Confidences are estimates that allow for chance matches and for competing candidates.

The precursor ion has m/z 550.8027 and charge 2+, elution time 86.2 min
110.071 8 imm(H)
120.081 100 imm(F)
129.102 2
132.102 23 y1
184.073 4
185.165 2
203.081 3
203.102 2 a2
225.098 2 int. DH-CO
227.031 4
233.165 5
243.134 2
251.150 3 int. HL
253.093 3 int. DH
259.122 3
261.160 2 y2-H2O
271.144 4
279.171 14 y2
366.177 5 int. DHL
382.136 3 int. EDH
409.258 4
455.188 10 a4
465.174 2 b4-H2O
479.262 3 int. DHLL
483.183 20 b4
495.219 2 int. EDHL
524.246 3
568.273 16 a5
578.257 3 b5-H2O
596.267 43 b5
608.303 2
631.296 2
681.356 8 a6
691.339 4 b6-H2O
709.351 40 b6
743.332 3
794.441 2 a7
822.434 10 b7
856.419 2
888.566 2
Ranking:
1. TEDHLLLFL: 99%
Precursor mass error: -0.5 ppm | Bond coverage: 5 of 8 | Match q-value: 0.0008 | Precursor neutral mass: 1099.591 Da

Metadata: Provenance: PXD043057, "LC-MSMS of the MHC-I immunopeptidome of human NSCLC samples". The sample comes from Homo sapiens. No protease step here; the peptides were measured undigested. Run on orbitrap.